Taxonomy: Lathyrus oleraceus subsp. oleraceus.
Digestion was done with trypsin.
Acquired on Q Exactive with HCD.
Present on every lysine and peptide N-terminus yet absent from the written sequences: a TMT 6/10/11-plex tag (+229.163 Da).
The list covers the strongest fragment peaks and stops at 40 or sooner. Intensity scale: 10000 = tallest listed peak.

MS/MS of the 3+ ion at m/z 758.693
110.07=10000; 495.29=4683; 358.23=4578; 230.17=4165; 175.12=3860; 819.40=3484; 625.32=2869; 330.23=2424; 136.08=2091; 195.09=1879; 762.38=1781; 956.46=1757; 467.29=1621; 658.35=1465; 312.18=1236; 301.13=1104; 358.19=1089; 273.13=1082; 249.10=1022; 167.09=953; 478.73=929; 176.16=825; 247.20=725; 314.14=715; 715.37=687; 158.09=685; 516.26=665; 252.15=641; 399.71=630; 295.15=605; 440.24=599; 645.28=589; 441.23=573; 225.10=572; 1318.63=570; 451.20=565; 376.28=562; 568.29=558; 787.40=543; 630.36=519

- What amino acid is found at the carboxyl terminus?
  Arginine (R).

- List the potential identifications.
  QHYGTTGGATDHGHGQQHR (secure)

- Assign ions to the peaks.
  {"y1": 175.12, "y2": 312.18, "y3": 440.24, "y4": 568.29, "y5": 625.32, "y6": 762.38, "y7": 819.40, "y8": 956.46, "y8^2": 478.73, "b1": 358.23, "b2": 495.29, "b3": 658.35, "b4": 715.37, "b4^2": 358.19, "b8^2": 516.26, "b11": 1318.63, "y1-NH3": 158.09, "y2-NH3": 295.15, "b5-H2O^2": 399.71, "a1": 330.23, "a2": 467.29, "a3": 630.36, "internal-HG-CO": 167.09, "internal-HG": 195.09, "internal-HY-CO": 273.13, "internal-HY": 301.13, "internal-HGQQ": 451.20, "Imm-H": 110.07, "Imm-Y": 136.08, "intact tag": 230.17}

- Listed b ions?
  b1, b2, b3, b4, b8 and b11.